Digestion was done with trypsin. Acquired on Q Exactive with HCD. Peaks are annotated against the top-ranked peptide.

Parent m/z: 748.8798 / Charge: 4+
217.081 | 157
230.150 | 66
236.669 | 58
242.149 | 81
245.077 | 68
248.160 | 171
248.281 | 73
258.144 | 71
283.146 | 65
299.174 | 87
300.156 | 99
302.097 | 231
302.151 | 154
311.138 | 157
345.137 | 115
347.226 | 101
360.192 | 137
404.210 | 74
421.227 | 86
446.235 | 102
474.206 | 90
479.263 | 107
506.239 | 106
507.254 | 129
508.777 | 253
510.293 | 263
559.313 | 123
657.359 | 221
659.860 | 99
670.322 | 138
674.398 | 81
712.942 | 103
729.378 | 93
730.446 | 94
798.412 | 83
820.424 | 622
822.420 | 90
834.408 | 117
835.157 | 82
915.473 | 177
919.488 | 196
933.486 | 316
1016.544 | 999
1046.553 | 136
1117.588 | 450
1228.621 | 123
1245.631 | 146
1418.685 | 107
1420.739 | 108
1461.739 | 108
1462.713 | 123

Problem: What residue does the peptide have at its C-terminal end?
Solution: It is lysine (K).

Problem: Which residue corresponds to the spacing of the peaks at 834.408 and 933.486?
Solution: The interval measures 99.078 and matches valine (V), residue mass 99.068.

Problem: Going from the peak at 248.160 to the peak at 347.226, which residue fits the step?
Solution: Measured gap 99.066 versus residue mass 99.068: a match to valine (V).

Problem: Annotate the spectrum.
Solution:
248.160 y2+
347.226 y3+
510.293 y4+
657.359 y5+
820.424 y6+
919.488 y7+
1016.544 y8+
508.777 y8++
1245.631 y10+
1461.739 y12+
242.149 b3+
299.174 b4+
834.408 b9+
933.486 b10+
1046.553 b11+
1117.588 b12+
1418.685 b15+
230.150 y2-H2O+
1228.621 y10-NH3+
729.378 b8-H2O+
915.473 b10-H2O+
217.081 internal SE
245.077 internal DE
258.144 internal GLS
300.156 internal LAD
302.097 internal DEG
302.151 internal GPF
311.138 internal YF
345.137 internal SEQ
360.192 internal PVY
670.322 internal PVYFY

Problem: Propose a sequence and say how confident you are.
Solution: GALGPFGFSVLADEGLSEQTPVYFYVTK
Conf.: very high, 99%

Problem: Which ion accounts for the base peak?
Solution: The ion y8+ accounts for m/z 1016.544: the last 8 residues (PVYFYVTK), charge 1+.

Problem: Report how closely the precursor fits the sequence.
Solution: Using the theoretical m/z of 748.8799, one obtains an error of -0.2 ppm.